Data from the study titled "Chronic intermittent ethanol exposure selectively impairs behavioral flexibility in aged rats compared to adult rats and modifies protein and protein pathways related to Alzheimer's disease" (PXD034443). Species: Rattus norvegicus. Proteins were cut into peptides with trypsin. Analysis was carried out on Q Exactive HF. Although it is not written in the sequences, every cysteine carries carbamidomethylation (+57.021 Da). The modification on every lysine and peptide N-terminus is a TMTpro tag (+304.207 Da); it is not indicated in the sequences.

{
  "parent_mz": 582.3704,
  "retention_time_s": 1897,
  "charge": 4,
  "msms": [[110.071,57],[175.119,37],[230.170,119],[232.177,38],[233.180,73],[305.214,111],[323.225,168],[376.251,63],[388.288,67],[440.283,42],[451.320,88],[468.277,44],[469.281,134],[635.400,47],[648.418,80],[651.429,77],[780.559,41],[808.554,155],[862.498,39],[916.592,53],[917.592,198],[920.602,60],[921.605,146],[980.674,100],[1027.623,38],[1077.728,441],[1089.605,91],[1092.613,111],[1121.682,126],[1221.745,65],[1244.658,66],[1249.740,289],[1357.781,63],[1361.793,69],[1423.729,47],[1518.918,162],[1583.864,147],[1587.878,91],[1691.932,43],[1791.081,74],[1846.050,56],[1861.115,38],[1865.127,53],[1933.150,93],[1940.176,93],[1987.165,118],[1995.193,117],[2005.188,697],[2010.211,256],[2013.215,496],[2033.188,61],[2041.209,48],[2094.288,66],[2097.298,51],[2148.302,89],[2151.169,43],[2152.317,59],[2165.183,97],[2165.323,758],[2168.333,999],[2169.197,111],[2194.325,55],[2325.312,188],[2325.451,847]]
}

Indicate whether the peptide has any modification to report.
No modification to report.

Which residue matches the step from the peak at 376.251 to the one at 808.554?
The spacing comes out at 432.303. That corresponds to lysine (K) with a TMTpro tag, residue mass 432.302.

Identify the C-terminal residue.
That is lysine (K).

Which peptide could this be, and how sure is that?
  AKPSEQPPKK - secure

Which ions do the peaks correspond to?
305.214 = intact tag, 376.251 = b1+, 451.320 = y1+, 780.559 = a2+, 808.554 = b2+, 980.674 = y3+, 1077.728 = y4+, 1121.682 = b5+, 1221.745 = a6+, 1249.740 = b6+, 1518.918 = y8+

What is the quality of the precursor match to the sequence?
The theoretical value, m/z 582.3704, yields a relative error of -0.1 ppm.